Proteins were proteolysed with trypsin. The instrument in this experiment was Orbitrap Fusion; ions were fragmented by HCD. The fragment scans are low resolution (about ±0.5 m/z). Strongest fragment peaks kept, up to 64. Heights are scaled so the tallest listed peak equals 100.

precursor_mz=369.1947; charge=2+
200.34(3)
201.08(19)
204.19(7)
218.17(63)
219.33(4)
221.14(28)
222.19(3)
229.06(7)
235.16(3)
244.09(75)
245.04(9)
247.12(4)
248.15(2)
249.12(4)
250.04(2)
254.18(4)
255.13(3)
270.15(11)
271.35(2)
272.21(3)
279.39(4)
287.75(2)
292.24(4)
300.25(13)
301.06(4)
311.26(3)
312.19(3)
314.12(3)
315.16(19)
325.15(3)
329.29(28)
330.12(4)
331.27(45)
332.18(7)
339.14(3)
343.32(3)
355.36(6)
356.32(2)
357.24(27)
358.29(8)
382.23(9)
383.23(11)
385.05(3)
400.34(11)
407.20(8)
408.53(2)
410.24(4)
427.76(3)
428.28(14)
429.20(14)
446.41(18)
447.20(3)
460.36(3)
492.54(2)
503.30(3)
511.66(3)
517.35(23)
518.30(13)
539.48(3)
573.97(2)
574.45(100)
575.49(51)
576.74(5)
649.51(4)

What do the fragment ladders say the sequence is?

Precursor m/z 369.1947 at 2+ works out to 736.375 Da neutral mass.

y series read C-terminus first; origin at water plus a proton (19.018):
y2 218.17: +199.15 = a gap that fits A + K/Q (order open)
y3 331.27: +113.10 = L/I
y4 446.41: +115.14 = D
y5 517.35: +70.94 = A
y6 574.45: +57.10 = G
Going from the last y ion to the whole peptide (MH+): 162.93 = Y

From the N-terminus, the b series, with one proton (1.007) as its origin:
b2 221.14: +220.13 = a gap that fits G + Y (order open)
b3 292.24: +71.10 = A
b4 407.20: +114.96 = D
From the final b ion to the full peptide (MH+, water subtracted): 312.17 = maybe R + R

From these steps alone: YGADL<199.15>. Read L as L or I.

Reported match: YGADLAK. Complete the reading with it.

Gap 199.15 -> AK (199.132)
Peptide mass: 736.376 Da (calculated).

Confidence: 98%
Peak assignments: 574.45 y6, 218.17 y2, 575.49 y6 M+1, 331.27 y3, 221.14 b2, 517.35 y5, 201.08 y2-NH3, 446.41 y4, 428.28 y4-H2O, 407.20 b4, 292.24 b3